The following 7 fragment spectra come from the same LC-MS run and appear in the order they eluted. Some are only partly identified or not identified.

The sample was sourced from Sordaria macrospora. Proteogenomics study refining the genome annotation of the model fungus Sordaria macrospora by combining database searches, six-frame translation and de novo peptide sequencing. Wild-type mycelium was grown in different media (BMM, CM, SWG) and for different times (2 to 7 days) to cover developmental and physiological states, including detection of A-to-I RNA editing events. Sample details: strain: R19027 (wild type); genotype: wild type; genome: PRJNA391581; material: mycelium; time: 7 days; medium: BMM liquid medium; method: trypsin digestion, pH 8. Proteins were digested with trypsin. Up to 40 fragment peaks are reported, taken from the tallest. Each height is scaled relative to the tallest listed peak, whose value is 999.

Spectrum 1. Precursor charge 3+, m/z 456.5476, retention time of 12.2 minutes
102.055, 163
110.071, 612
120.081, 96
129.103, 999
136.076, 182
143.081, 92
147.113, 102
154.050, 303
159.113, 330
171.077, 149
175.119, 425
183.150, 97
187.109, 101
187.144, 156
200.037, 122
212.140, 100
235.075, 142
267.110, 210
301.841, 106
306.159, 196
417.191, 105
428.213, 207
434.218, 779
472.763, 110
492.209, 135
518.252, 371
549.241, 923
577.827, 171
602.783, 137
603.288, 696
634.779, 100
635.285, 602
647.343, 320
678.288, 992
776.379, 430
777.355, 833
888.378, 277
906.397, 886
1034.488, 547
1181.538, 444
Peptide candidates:
1. VSM[Oxidation]KEVEDQMR | 0.99
Modified residues: oxidation on M3 | Chemical formula: C54H94N16O21S2 | Matched intensity: 55% | Bonds covered: 10 of 10 | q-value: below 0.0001
Assignments:
175.12  y1
306.16  y2
434.22  y3
549.24  y4
678.29  y5
777.36  y6
906.40  y7
1034.49  y8
1181.54  y9
634.78  y10^2
187.11  b2
417.19  y3-17
888.38  y7-18
602.78  y10-64^2
159.11  a2
235.08  internal-SM[Oxidation]
492.21  internal-SM[Oxidation]KE
102.06  imm. E

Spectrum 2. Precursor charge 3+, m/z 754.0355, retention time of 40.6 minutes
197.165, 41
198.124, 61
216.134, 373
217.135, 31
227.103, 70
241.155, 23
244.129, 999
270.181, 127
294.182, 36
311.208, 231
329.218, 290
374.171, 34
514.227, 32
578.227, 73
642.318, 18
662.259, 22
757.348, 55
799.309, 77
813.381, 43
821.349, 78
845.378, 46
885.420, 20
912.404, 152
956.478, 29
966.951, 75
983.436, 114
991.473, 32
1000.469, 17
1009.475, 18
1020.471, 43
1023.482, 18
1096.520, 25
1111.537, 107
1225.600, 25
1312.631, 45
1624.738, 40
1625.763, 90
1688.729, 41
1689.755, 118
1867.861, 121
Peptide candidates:
1. SKLPFC[Carbamidomethyl]QEHLAKPFEGM[Oxidation]PQ | 0.90
Modified residues: carbamidomethylation on C6 and oxidation on M17 | Chemical formula: C101H154N26O29S2 | Matched intensity: 60% | Bonds covered: 4 of 18 | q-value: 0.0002 | From protein: CENP-V/GFA domain-containing protein (SMACR_06573, A0A8S8ZSD7)
Assignments:
244.13  y2
821.35  y7
216.13  b2
329.22  b3
227.10  y2-17
757.35  y7-64
956.48  y9-64
198.12  b2-18
311.21  b3-18
1000.47  b17-17^2
374.17  internal-PFE
578.23  internal-PFEGM[Oxidation]
662.26  internal-PFC[Carbamidomethyl]QE

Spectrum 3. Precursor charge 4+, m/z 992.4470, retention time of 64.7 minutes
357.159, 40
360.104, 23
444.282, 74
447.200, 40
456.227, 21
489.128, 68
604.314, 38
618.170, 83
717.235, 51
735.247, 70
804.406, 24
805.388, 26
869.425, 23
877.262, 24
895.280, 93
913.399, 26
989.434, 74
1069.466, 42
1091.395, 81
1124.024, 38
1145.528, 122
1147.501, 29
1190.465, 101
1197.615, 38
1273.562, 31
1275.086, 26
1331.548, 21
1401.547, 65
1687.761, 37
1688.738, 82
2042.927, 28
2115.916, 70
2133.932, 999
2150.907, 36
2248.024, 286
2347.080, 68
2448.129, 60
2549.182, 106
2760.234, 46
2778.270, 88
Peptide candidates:
1. EM[Oxidation]DDEVC[Carbamidomethyl]PVVGTATTVLPPDHPSTEGAPEDAEC[Carbamidomethyl]PVTK | 0.90
Modified residues: oxidation on M2, carbamidomethylation on C7 and carbamidomethylation on C33 | Chemical formula: C165H260N42O65S3 | Matched intensity: 68% | Bonds covered: 12 of 36 | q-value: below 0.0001 | From protein: Uncharacterized protein (SMACR_03617, A0A8S8ZZ68)
Assignments:
444.28  y4
604.31  y5
804.41  y7
1145.53  y10
1273.56  y12
1687.76  y16
2133.93  y20
1124.02  y21^2
735.25  b6
895.28  b7
1091.40  b9
1190.47  b10
2115.92  y20-18
2760.23  y27-17
489.13  b4-18
618.17  b5-18
717.24  b6-18
877.26  b7-18
1401.55  b13-18
357.16  internal-VC[Carbamidomethyl]P
360.10  internal-DDE
447.20  internal-PPDH
456.23  internal-VC[Carbamidomethyl]PV

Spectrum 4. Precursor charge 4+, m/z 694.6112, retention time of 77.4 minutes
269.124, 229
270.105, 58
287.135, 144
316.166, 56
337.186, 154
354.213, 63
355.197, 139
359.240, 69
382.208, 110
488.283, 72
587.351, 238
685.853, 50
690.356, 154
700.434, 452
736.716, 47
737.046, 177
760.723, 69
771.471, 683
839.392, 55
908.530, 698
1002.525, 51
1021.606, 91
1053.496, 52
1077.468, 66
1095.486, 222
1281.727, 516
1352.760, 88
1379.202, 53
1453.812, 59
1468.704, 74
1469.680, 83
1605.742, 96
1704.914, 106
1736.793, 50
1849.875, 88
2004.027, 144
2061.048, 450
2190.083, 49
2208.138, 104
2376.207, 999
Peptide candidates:
1. QGTIPAFGPSDHNTAPYLHAIVEALR | 0.99
Modified residues: none | Chemical formula: C125H191N35O37 | Matched intensity: 80% | Bonds covered: 16 of 25 | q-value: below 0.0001 | From protein: Lincomycin-condensing protein lmbA (SMACR_04456, A0A8S8ZUP2)
Assignments:
359.24  y3
488.28  y4
587.35  y5
700.43  y6
771.47  y7
908.53  y8
1021.61  y9
1281.73  y11
1352.76  y12
1453.81  y13
1704.91  y15
2004.03  y18
1002.53  y18^2
2061.05  y19
736.72  y20^3
2376.21  y22
287.14  b3
269.12  b3-18
270.11  b3-17
382.21  b4-18
1053.50  b11-18
1736.79  b17-18
1849.88  b18-18
690.36  precursor-17^4
316.17  internal-PAF

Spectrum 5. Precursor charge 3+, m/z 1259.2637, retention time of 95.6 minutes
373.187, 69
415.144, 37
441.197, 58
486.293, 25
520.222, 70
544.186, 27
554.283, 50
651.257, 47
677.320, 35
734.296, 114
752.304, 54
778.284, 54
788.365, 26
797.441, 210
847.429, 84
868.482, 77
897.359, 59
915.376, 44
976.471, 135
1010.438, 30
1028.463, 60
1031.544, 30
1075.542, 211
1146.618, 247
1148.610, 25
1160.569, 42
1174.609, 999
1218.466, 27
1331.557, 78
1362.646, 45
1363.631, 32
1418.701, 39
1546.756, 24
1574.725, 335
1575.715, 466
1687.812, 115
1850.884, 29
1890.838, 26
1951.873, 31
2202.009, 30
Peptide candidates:
1. YRDELGIEVVPFQM[Oxidation]MTYLPDSDEYAPVDEIPK | 0.45
2. YRDELGIEVVPFQMM[Oxidation]TYLPDSDEYAPVDEIPK | 0.40
The site of the modification is ambiguous.
From protein: Sulfate adenylyltransferase (MET3, A0A8S8ZFK8)
Assignments (best match):
486.29  y4
797.44  y7
868.48  y8
1031.54  y9
1160.57  y10
1362.65  y12
1574.73  y14
1687.81  y15
1850.88  y16
677.32  b5
847.43  b7
976.47  b8
1075.54  b9
1174.61  b10
1146.62  a10
373.19  internal-PFQ
415.14  internal-PDSD
441.20  internal-PVDE
520.22  internal-PFQM[Oxidation]
544.19  internal-PDSDE
554.28  internal-PVDEI
1575.72  y14 M+1

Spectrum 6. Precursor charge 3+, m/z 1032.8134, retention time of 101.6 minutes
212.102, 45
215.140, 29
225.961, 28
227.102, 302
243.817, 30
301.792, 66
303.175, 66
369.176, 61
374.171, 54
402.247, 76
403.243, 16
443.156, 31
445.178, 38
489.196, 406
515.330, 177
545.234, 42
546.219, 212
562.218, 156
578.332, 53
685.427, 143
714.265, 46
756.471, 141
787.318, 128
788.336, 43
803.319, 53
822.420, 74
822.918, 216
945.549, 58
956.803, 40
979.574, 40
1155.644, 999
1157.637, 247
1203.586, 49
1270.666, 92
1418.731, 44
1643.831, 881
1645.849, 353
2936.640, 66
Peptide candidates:
1. [Gln->pyro-Glu]-QTTM[Oxidation]TSTASDDMAIPEFDPNSTAGILVQR | 0.70
2. [Gln->pyro-Glu]-QTTMTSTASDDM[Oxidation]AIPEFDPNSTAGILVQR | 0.20
The site of the modification is ambiguous.
From protein: PH domain-containing protein (SMACR_06313, A0A8S9A2Y7)
Assignments (best match):
303.18  y2
402.25  y3
515.33  y4
685.43  y6
756.47  y7
1155.64  y11
578.33  y11^2
1270.67  y12
1643.83  y15
822.42  y15^2
562.22  b5
443.16  b4-18
803.32  b8-18
212.10  internal-PN
227.10  internal-PE
374.17  internal-PEF
489.20  internal-PEFD

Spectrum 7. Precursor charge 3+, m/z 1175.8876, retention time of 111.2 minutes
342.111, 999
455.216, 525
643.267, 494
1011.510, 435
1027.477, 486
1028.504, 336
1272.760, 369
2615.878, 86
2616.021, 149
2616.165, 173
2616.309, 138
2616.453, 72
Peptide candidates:
1. DPEIMGIMSDPVM[Oxidation]QAILQQAQSDPAALSEHMR | 0.35
2. DPEIMGIM[Oxidation]SDPVMQAILQQAQSDPAALSEHMR | 0.25
3. something unlisted | 0.40
The site of the modification is ambiguous.
Assignments (best match):
1011.51  y9
455.22  b4
643.27  b6